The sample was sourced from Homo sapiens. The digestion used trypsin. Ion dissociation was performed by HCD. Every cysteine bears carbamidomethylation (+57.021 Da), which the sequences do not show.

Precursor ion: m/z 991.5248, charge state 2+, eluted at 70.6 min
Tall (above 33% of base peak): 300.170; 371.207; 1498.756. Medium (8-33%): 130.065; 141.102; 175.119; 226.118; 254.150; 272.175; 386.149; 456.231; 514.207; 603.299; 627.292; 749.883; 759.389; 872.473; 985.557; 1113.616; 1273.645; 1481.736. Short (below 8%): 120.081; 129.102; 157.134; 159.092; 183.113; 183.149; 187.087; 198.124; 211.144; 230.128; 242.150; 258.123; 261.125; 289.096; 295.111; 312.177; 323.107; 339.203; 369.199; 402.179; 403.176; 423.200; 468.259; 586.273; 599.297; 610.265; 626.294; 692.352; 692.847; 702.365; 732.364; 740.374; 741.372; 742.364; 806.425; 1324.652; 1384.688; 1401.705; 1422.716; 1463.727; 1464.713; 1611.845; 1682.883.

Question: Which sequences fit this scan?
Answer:
* LWALPQCQLLGVFSGHR	0.99

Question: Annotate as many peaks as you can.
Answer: 175.119 y1, 312.177 y2, 369.199 y3, 456.231 y4, 603.299 y5, 702.365 y6, 759.389 y7, 872.473 y8, 985.557 y9, 1113.616 y10, 1273.645 y11, 1401.705 y12, 1498.756 y13, 749.883 y13(2+), 1611.845 y14, 806.425 y14(2+), 1682.883 y15, 300.170 b2, 371.207 b3, 586.273 y5-NH3, 741.372 y7-H2O, 742.364 y7-NH3, 1384.688 y12-NH3, 692.352 y12-H2O(2+), 692.847 y12-NH3(2+), 1481.736 y13-NH3, 272.175 a2, 183.149 LP-CO internal, 198.124 PQ-CO internal, 211.144 LP internal, 226.118 PQ internal, 230.128 WA-CO internal, 242.150 QL internal, 258.123 WA internal, 289.096 QC internal, 339.203 LPQ internal, 386.149 PQC internal, 402.179 CQL internal, 468.259 WALP internal, 514.207 PQCQ internal, 627.292 PQCQL internal, 740.374 PQCQLL internal, 120.081 imm F, 159.092 imm W

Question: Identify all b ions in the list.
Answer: b2 and b3.

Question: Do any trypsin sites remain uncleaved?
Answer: Missed sites: 0.

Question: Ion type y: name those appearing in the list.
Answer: y1, y2, y3, y4, y5, y6, y7, y8, y9, y10, y11, y12, y13, y14 and y15.

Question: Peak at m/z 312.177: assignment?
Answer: mz=312.177; ion=y2; description=the last 2 residues (HR), charge 1+